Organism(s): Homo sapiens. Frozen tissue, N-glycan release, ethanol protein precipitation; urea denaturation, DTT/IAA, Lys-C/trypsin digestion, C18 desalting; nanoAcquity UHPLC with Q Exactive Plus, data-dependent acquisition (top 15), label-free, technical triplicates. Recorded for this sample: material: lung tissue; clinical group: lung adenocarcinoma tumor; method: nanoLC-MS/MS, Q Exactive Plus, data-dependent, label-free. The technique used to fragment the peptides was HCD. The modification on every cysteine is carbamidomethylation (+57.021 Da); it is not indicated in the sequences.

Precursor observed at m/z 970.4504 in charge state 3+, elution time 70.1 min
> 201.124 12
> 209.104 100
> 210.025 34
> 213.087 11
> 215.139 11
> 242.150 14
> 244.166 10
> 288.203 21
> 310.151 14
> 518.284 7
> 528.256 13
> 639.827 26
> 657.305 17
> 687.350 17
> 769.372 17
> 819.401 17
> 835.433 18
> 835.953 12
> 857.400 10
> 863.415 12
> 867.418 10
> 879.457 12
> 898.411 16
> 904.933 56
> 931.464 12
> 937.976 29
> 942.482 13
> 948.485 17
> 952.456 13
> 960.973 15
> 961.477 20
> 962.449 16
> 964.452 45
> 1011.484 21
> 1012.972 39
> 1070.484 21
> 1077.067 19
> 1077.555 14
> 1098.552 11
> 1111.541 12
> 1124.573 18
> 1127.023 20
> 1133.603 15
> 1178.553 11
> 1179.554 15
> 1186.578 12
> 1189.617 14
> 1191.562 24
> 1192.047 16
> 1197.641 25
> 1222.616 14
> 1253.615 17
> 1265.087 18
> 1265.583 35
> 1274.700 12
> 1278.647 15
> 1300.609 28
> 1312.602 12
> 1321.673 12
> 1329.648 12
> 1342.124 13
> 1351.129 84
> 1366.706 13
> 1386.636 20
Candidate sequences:
- HATAFELDTDGNPFDQDIYGREELR (0.99)
Mods: none; Theoretical neutral mass: 2908.3264 Da; Precursor error: +1.0 ppm; Explained intensity: 51%; Cleavages seen: 14 of 24; Protein's organism: Homo sapiens; Observed mass: 2908.329 Da; Order taken from the database: G11-N12, P13-D15, Q16-D17, I18-E23, L24-R25
Marked peaks:
m/z 288.203: y2
m/z 518.284: y8(2+)
m/z 1278.647: y10
m/z 639.827: y10(2+)
m/z 819.401: y13(2+)
m/z 904.933: y15(2+)
m/z 962.449: y16(2+)
m/z 1012.972: y17(2+)
m/z 1070.484: y18(2+)
m/z 1127.023: y19(2+)
m/z 1191.562: y20(2+)
m/z 1265.087: y21(2+)
m/z 1300.609: y22(2+)
m/z 1351.129: y23(2+)
m/z 1386.636: y24(2+)
m/z 209.104: b2
m/z 310.151: b3
m/z 528.256: b5
m/z 657.305: b6
m/z 867.418: y14-H2O(2+)
m/z 1342.124: y23-H2O(2+)
m/z 964.452: precursor-H2O(3+)
m/z 1265.583: y21(2+) isotope